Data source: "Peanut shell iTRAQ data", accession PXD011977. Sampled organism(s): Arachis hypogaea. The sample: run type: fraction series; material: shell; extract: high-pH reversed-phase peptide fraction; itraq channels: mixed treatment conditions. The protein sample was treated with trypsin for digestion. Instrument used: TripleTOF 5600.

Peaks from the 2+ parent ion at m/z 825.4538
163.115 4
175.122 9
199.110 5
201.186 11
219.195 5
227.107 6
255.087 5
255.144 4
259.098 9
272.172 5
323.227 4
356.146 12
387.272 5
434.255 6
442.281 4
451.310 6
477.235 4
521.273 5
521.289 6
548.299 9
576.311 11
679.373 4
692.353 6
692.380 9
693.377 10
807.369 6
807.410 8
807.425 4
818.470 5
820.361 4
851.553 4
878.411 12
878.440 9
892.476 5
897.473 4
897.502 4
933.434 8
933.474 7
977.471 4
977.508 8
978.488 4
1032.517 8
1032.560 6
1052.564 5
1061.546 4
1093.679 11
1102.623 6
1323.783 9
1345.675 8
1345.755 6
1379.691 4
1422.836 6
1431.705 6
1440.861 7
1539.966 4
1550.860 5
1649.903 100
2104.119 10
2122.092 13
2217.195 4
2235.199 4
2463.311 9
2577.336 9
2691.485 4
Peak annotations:
175.122	y1+
387.272	y3+
434.255	b1+
548.299	b2+
1102.623	y10+
Top candidate: (itraq8)-ENPLGYAVDLVR, probability 90%
Mods: an iTRAQ 8-plex tag on the N-terminus; Formula: C67[13C]7H120N19[15N]O22; Monoisotopic mass: 1648.9091 Da; Precursor mass error: -9.7 ppm; Matched intensity: 7%; Bonds covered: 4 of 11; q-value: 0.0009; Source protein: Benzyl alcohol O-benzoyltransferase (Ahy_B08g089998, A0A444XZD6); Location: 326-337